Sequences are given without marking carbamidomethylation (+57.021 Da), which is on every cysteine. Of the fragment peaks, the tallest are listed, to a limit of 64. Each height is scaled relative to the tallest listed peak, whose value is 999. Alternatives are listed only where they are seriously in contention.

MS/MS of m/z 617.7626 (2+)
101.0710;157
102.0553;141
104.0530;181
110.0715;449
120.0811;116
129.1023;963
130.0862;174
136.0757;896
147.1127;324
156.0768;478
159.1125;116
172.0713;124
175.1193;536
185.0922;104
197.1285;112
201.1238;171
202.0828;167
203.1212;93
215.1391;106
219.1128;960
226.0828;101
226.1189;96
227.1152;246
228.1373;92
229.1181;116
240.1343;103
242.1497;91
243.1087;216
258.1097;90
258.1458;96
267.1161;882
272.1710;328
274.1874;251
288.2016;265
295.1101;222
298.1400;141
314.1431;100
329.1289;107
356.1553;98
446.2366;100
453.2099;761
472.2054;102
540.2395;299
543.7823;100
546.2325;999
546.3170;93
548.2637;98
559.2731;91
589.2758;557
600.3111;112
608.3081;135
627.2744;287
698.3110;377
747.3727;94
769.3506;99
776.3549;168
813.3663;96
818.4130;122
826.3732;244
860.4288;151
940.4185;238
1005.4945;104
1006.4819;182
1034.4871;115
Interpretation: YMNGAASSPEAH
Posterior probability: 99%
Molecular formula: C51H75N15O19S | Intensity explained: 40% | Bond coverage: 10 of 11 | From protein: Xylose isomerase (DPMN_174954, A0A9D4E4B6) | Residues: 175-186 | Termini: one end was not made by the enzyme | Order not shown by the fragments: Y1-M2
Peak labels: 102.0553: E immonium | 104.0530: M immonium | 110.0715: H immonium | 136.0757: Y immonium | 156.0768: y1 | 227.1152: y2 | 243.1087: int NGA | 267.1161: a2 | 295.1101: b2 | 298.1400: int PEA | 314.1431: y6²⁺ | 356.1553: y3 | 453.2099: y4 | 540.2395: y5 | 627.2744: y6 | 698.3110: y7 | 769.3506: y8 | 826.3732: y9 | 940.4185: y10

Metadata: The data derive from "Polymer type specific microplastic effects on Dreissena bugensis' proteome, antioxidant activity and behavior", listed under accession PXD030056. Material from Dreissena rostriformis bugensis was analysed. Sample details: material: digestive gland. The proteins were cleaved with trypsin. Recorded on Q Exactive HF-X.